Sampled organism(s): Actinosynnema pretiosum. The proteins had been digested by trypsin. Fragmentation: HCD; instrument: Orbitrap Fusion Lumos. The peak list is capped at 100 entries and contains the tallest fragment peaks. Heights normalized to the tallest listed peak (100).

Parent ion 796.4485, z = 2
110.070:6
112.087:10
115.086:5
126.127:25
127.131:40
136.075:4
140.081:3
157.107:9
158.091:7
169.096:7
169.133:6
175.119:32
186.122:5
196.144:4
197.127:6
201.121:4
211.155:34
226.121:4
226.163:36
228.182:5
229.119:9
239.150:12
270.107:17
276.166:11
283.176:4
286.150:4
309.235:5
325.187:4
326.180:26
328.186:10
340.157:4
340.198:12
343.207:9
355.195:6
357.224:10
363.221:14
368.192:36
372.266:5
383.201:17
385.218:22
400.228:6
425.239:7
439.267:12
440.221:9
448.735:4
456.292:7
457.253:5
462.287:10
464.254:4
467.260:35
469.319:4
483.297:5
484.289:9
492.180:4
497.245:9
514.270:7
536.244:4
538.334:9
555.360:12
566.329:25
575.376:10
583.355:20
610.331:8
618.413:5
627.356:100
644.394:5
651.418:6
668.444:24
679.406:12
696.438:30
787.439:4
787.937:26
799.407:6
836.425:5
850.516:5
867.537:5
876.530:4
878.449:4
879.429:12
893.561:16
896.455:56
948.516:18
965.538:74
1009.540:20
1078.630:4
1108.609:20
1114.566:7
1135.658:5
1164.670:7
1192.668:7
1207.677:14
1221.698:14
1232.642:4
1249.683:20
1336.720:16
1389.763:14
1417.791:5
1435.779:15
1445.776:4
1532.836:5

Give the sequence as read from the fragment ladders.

The precursor appears at m/z 796.4485 with charge 2+; its neutral mass is 1590.882 Da.

The y ions, taken from the C-terminus, build up from water plus a proton (19.018):
y1 175.119: +156.101 = R
y3 343.207: +168.088 = a mass that would fit A + P
y4 400.228: +57.021 = G
y5 457.253: +57.025 = G
y6 514.270: +57.017 = G
y7 627.356: +113.086 = L/I
y9 799.407: +172.051 = a mass that would fit D + G
y10 896.455: +97.048 = P
y11 1009.540: +113.085 = L/I
y12 1108.609: +99.069 = V
y13 1207.677: +99.068 = V
y14 1336.720: +129.043 = E
y15 1435.779: +99.059 = V
Step from the last y ion to MH+: 156.11 = R

Start at 1.007 (a proton) and follow the b series from the N-terminus:
b(n) 385.218: +384.211 = unidentified residues
b(n) 484.289: +99.071 = V
b(n) 583.355: +99.066 = V
b(n) 696.438: +113.083 = L/I
b(n) 850.516: +154.078 = a mass that would fit G + P
b(n) 965.538: +115.022 = D
b(n) 1078.630: +113.092 = L/I
b(n) 1135.658: +57.028 = G
b(n) 1192.668: +57.010 = G
b(n) 1249.683: +57.015 = G
b(n) 1417.791: +168.108 = a mass that would fit A + P
End of the b ladder to MH+ - H2O: 156.09 = R

Given the precursor mass, the b ion at 850.516 and the y ion at 799.407 break bonds that are 57.03 apart: G

What the steps support is RVEVVLPGDLGGG<gap 168.108>R; they leave the rest open. Read L as L or I.

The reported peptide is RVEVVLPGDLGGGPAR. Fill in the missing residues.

168.108 = PA (calculated 168.090)
Peptide mass: 1590.884 Da (calculated).

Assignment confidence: secure
Peak annotations: imm. R-NH3 = 112.087 | y1-H2O = 157.107 | y1-NH3 = 158.091 | internal-PA = 169.096 | y1 = 175.119 | internal-VE-CO = 201.121 | a2 = 228.182 | internal-VE = 229.119 | b2-NH3 = 239.150 | internal-PGD = 270.107 | y3-NH3 = 326.180 | internal-VEV = 328.186 | y3 = 343.207 | a3 = 357.224 | b3-NH3 = 368.192 | y4-NH3 = 383.201 | b3 = 385.218 | y4 = 400.228 | y5-NH3 = 440.221 | y10++ = 448.735 | a4 = 456.292 | y5 = 457.253 | b4-NH3 = 467.260 | b4 = 484.289 | y6-NH3 = 497.245 | y6 = 514.270 | a5 = 555.360 | b5-NH3 = 566.329 | b5 = 583.355 | y7-NH3 = 610.331 | y7 = 627.356 | a6 = 668.444 | b6-NH3 = 679.406 | b6 = 696.438 | prec-H2O++ = 787.439 | prec-NH3++ = 787.937 | y9 = 799.407 | b8 = 850.516 | y10-H2O = 878.449 | y10-NH3 = 879.429 | y10 = 896.455 | b9-NH3 = 948.516 | b9 = 965.538 | y11 = 1009.540 | b10 = 1078.630 | y12 = 1108.609 | b11 = 1135.658 | a12 = 1164.670 | b12 = 1192.668 | y13 = 1207.677 | a13 = 1221.698 | b13-NH3 = 1232.642 | b13 = 1249.683 | y14 = 1336.720 | b15 = 1417.791 | y15 = 1435.779